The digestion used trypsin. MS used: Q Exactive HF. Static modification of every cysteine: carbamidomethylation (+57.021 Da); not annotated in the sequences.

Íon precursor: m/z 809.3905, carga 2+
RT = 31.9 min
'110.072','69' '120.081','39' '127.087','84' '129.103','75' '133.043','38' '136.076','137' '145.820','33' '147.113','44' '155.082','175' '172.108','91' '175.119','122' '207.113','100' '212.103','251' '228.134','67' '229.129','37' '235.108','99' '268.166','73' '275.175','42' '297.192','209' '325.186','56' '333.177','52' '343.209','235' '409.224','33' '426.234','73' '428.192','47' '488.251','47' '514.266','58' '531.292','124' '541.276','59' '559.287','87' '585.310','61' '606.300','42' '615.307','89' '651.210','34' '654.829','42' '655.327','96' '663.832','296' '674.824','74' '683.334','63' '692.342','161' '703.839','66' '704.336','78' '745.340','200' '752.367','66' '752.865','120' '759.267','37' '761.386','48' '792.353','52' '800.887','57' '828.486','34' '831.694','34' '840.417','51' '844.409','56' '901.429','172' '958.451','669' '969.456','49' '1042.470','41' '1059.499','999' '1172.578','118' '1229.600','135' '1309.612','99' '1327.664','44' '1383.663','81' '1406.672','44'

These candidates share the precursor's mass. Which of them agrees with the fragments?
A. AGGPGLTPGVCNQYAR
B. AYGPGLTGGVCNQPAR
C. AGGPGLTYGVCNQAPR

B fits best.

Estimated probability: 99%
Ions assigned: 1059.499 y(10) | 958.451 y(9) | 663.832 y(13)++ | 212.103 internal GPG | 343.209 y(3) | 745.340 y(6) | 155.082 internal GP | 901.429 y(8) | 692.342 y(14)++ | 136.076 imm. Y | 1229.600 y(12) | 531.292 a(6) | 175.119 y(1) | 1172.578 y(11) | 207.113 a(2) | 235.108 b(2) | 615.307 y(12)++ | 559.287 b(6) | 127.087 internal GP-CO | 426.234 internal PGLTG | 268.166 internal PGL | 683.334 y(14)-H2O++ | 585.310 y(5) | 541.276 b(6)-H2O | 325.186 internal GPGL | 844.409 y(7) | 428.192 b(5)-H2O | 606.300 y(12)-H2O++ | 654.829 y(13)-H2O++ | 1042.470 y(10)-NH3 | 133.043 imm. C(cam) | 229.129 y(2)-NH3